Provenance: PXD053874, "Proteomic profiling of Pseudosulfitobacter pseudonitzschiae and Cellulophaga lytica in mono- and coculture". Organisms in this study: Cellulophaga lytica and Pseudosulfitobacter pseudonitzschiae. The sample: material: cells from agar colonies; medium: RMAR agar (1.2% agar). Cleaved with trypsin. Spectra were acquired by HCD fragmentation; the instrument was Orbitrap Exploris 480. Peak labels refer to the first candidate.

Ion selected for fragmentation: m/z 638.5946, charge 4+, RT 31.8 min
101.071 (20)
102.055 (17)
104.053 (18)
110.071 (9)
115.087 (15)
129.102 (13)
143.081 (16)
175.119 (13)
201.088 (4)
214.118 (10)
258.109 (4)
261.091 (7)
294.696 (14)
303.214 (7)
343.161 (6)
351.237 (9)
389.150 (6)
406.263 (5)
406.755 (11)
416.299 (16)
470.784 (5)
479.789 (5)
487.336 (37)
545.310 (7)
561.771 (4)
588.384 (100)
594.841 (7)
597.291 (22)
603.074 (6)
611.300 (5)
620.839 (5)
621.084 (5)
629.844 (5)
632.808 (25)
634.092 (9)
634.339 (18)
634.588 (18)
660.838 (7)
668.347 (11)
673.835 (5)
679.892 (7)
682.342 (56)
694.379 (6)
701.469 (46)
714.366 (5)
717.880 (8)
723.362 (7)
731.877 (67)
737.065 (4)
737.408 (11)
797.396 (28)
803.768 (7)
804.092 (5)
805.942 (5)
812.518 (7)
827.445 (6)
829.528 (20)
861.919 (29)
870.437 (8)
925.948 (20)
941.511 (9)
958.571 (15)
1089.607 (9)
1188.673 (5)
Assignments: 101.071 imm Q, 102.055 imm E, 104.053 imm M, 110.071 imm H, 115.087 a2, 143.081 b2, 175.119 y1, 201.088 internal-AE, 214.118 b3, 258.109 internal-EQ, 261.091 internal-ME, 294.696 y5++, 303.214 y2, 343.161 b4, 351.237 y6++, 389.150 internal-MEQ, 406.263 y7-H2O++, 406.755 y7-NH3++, 416.299 y3, 470.784 y8-H2O++, 479.789 y8++, 487.336 y4, 545.310 y9++, 588.384 y5, 594.841 y10++, 597.291 b11++, 603.074 y21++++, 632.808 b12++, 634.092 prec-H2O++++, 634.339 prec-NH3++++, 634.588 prec-NH3++++ isotope, 673.835 b13-NH3++, 679.892 y12++, 682.342 b13++, 694.379 y18+++, 701.469 y6, 714.366 b7, 723.362 b14-NH3++, 731.877 b14++, 737.065 y19+++, 737.408 y13++, 797.396 b15++, 803.768 y21+++, 805.942 y14++, 827.445 b8, 829.528 y7, 861.919 b16++, 925.948 b17++, 958.571 y8, 1089.607 y9, 1188.673 y10
Peptide: AAAEKGWLNHDAVVMEQLTAIKR, near certain
Chemical formula: C112H183N33O33S
Calculated monoisotopic mass: 2550.3377 Da
Precursor mass error: +4.5 ppm
Explained intensity: 90%
Cleavages seen: 20 of 22
From protein: Delta-aminolevulinic acid dehydratase (Celly_1559, F0R9Q1)